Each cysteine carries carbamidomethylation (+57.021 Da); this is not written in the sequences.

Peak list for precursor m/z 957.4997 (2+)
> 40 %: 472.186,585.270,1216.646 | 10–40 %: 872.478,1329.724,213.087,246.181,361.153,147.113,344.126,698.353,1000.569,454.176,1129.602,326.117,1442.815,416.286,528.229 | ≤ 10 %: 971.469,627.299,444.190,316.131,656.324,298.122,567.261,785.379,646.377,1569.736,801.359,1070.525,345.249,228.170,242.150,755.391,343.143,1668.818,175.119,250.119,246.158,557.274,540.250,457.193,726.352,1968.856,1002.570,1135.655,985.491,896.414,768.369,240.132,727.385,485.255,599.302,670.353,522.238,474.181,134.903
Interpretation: [Delta:H(2)C(2)]-EGMQLISEKPETEAVVK (confidence 90%)
Theoretical neutral mass: 1912.9816 Da | Mass error: +1.7 ppm | Explained intensity: 84% | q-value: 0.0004 | Source protein: Spectrin beta chain, non-erythrocytic 1 (Sptbn1, Q62261) | Protein positions: 1336-1352 | Taxon: Mus musculus | Neutral mass: 1912.985 Da | Order not shown by the fragments: E1-G2, P10-E11, T12-E13
Fragment assignments:
147.113,y1 +K
246.181,y2 +V
345.249,y3 +V
416.286,y4 +A
646.377,y6 +TE
872.478,y8 +PE
1000.569,y9 +K
1129.602,y10 +E
1216.646,y11 +S
1329.724,y12 +I
1442.815,y13 +L
213.087,b2 +[Delta:H(2)C(2)]-EG
344.126,b3 +M
472.186,b4 +Q
585.270,b5 +L
698.353,b6 +I
785.379,b7 +S
1569.736,b14
1668.818,b15 +V
228.170,y2-H2O
326.117,b3-H2O
454.176,b4-H2O
567.261,b5-H2O
896.414,b8-H2O
316.131,a3
444.190,a4
557.274,a5
242.150,int. QL
457.193,int. PETE
528.229,int. PETEA
627.299,int. PETEAV

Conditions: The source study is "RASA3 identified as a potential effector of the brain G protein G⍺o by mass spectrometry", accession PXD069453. Material from Mus musculus was analysed. Sample details: material: whole brain lysate immunoprecipitate; treatment: anti-Gαo IP, GDP; dose: 100 µM nucleotide; extract: gel plug in-gel tryptic digest. Proteolysis was carried out with trypsin. These spectra were measured on Q Exactive Plus.